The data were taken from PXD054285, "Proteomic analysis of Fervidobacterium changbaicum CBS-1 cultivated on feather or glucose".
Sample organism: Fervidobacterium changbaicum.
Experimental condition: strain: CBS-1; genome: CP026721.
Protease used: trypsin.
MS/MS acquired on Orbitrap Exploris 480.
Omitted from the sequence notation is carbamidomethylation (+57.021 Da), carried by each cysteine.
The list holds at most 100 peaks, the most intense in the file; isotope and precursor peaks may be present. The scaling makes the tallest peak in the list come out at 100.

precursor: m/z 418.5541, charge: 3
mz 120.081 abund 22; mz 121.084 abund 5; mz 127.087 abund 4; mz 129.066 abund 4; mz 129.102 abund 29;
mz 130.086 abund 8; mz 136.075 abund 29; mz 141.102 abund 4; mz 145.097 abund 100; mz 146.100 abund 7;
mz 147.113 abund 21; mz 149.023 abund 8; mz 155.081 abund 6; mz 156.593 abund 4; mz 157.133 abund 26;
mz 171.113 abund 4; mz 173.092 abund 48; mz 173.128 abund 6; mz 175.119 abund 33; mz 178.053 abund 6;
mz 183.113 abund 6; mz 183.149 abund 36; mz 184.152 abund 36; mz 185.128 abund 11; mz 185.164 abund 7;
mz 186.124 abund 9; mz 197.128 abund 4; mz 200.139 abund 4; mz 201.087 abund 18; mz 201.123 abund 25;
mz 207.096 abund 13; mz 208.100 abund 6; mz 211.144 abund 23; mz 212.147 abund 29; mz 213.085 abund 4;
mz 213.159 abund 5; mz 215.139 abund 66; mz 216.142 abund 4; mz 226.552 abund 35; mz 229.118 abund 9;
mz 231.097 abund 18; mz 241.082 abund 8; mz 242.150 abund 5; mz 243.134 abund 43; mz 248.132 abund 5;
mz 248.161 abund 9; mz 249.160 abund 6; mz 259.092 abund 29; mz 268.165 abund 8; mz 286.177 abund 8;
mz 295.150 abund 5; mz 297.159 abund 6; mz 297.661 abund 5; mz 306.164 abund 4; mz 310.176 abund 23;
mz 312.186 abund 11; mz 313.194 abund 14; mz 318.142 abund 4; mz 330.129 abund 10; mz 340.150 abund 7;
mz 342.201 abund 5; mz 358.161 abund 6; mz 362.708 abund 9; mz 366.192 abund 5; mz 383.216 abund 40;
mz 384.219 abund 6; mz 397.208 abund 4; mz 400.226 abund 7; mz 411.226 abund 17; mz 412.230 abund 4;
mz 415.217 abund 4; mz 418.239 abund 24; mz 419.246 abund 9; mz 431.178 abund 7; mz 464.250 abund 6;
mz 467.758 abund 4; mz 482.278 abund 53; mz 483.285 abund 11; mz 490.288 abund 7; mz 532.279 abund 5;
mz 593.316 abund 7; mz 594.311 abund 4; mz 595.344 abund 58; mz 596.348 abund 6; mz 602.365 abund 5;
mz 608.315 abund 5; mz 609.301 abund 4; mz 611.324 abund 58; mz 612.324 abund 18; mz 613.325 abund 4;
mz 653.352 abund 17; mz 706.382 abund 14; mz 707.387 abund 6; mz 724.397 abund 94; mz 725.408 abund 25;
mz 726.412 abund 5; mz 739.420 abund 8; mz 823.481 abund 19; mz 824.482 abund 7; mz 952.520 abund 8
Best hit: TAEEVLEVAHR
Match confidence: near certain, 99%
Formula: C53H88N16O19 | Calculated mass: 1252.6412 Da | Mass error: -0.6 ppm | Protein: Purine nucleoside phosphorylase (CBS1_08990, A0ABX5QTJ5) | Residues: 251-261 | Protein's organism: Fervidobacterium changbaicum | Residues the ladder does not order: T1-A2
Identified fragments: y1+ +R at 175.119; y2++ +H at 156.593; y3+ +A at 383.216; y4+ +V at 482.278; y5+ +E at 611.324; y5++ at 306.164; y6++ +L at 362.708; y7+ +V at 823.481; y8+ +E at 952.520; b2+ +TA at 173.092; b4+ +EE at 431.178; y2-NH3+ at 295.150; y3-NH3+ at 366.192; y5-H2O+ at 593.316; y5-H2O++ at 297.159; y8-H2O++ at 467.758; y9-H2O++ at 532.279; b2-H2O+ at 155.081; a2+ at 145.097; AEE internal at 330.129; EEV-H2O internal at 340.150; EVL internal at 342.201; EEV internal at 358.161; a2+ isotope at 146.100; y3+ isotope at 384.219; y4+ isotope at 483.285; y5+ isotope at 612.324; y5+ 2nd isotope at 613.325; y7+ isotope at 824.482